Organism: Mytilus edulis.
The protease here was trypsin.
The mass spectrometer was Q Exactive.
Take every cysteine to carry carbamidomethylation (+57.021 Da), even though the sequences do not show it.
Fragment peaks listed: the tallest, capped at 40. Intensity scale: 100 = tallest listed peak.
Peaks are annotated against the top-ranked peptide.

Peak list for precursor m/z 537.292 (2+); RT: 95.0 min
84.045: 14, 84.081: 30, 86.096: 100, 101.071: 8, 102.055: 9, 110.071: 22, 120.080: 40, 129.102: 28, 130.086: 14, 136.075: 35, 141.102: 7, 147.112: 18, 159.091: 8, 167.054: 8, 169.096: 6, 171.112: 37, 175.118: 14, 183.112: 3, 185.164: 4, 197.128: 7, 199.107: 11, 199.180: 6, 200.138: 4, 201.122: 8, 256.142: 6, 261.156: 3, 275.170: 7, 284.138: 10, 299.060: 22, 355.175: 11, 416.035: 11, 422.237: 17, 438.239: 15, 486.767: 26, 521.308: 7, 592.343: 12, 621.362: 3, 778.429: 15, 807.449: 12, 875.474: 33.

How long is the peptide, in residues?
It has 10 residues.

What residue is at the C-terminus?
Residue: lysine (K).

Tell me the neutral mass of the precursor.
The m/z less the proton mass (1.00728), all multiplied by 2, is 1072.569 Da.

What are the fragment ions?
y1 (147.112) | y3 (275.170) | y4 (422.237) | y5 (521.308) | y5++ (261.156) | y6 (592.343) | y8 (875.474) | y8++ (438.239) | y9++ (486.767) | b2 (199.107) | y1-H2O (129.102) | y1-NH3 (130.086) | y2-H2O (200.138) | y2-NH3 (201.122) | a2 (171.112) | int PW-CO (256.142) | int PW (284.138) | int PWA (355.175) | immonium K-NH3 (84.081) | immonium F (120.080) | immonium W (159.091)

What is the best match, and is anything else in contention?
1. TPPWAVFGAK [99%]

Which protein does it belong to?
S-adenosyl-L-methionine-dependent tRNA 4-demethylwyosine synthase TYW1 (MEDL_38476, A0A8S3SUK6), residues 1545 to 1554; it is shared, with other genes numbering 1.

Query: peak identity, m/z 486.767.
mz=486.767; ion=y9++; description=the last 9 residues (PPWAVFGAK), charge 2+